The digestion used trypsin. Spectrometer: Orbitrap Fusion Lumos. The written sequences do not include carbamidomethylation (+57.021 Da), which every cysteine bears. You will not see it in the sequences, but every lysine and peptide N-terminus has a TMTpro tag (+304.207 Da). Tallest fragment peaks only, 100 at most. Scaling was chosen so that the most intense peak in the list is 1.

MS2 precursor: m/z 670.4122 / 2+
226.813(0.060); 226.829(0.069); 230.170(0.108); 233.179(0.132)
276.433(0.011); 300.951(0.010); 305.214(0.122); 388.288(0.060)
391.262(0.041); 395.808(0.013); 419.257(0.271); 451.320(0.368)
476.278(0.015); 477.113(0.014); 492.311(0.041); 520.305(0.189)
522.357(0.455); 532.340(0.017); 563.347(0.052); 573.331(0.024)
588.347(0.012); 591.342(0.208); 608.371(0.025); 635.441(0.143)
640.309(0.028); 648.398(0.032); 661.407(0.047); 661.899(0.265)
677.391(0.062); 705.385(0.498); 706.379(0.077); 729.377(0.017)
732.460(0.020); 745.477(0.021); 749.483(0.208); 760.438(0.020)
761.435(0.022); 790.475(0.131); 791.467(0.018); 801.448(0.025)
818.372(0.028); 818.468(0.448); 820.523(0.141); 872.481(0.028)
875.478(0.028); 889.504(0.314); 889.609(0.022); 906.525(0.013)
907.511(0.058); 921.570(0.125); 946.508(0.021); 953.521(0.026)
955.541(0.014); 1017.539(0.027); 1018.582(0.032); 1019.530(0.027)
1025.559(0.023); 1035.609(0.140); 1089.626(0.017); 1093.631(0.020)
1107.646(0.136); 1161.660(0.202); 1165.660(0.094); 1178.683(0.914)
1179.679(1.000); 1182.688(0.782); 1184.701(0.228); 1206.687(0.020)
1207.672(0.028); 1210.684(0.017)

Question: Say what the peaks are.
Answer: y1 = 451.320, y2 = 522.357, y3 = 635.441, y4 = 749.483, y5 = 820.523, y6 = 921.570, b1 = 419.257, b2 = 520.305, b3 = 591.342, b4 = 705.385, b5 = 818.468, b6 = 889.504, y4-NH3 = 732.460, b3-H2O = 573.331, b5-NH3 = 801.448, b6-NH3 = 872.481, a1 = 391.262, a2 = 492.311, a3 = 563.347, a4 = 677.391, a5 = 790.475, prec-H2O++ = 661.407, prec-NH3++ = 661.899, intact tag = 305.214

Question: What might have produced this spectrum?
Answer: NTANIAK (confident, 99%)

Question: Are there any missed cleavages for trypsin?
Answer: It has none.

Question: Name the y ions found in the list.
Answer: y1, y2, y3, y4, y5 and y6.